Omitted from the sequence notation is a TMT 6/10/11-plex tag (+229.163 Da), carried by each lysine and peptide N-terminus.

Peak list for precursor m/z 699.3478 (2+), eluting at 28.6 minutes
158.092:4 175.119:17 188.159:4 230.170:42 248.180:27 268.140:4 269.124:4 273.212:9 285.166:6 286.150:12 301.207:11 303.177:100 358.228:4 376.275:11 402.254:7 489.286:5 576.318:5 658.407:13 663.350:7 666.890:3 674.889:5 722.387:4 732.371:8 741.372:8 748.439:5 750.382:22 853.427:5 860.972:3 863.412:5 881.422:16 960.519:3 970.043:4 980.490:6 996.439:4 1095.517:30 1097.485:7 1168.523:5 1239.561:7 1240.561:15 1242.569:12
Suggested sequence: ATSSSSMVDQR
Probability: 99%
Molecular formula: C52[13C]4H97N16[15N]O22S; Theoretical neutral mass: 1396.6819 Da; Mass error: -0.6 ppm; Cleavages seen: 10 of 10; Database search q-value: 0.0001; Neutral mass: 1396.681 Da; Residues the ladder does not order: none
Ions assigned: 175.119 [y1], 303.177 [y2], 996.439 [y9], 1097.485 [y10], 301.207 [b1], 402.254 [b2], 489.286 [b3], 576.318 [b4], 663.350 [b5], 750.382 [b6], 881.422 [b7], 980.490 [b8], 1095.517 [b9], 158.092 [y1-NH3], 285.166 [y2-H2O], 286.150 [y2-NH3], 732.371 [b6-H2O], 863.412 [b7-H2O], 273.212 [a1], 722.387 [a6], 853.427 [a7], 230.170 [cleaved tag]

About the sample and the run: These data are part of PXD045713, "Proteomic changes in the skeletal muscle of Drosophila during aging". In terms of species, the sample is from Drosophila melanogaster. The sample: run type: fraction series; strain: w1118; material: thorax (skeletal muscle), male; mixed conditions: age 1 week and 8 weeks; fraction: 6. The protein sample was treated with trypsin for digestion. The spectra come from Orbitrap Fusion, and fragmentation was by HCD.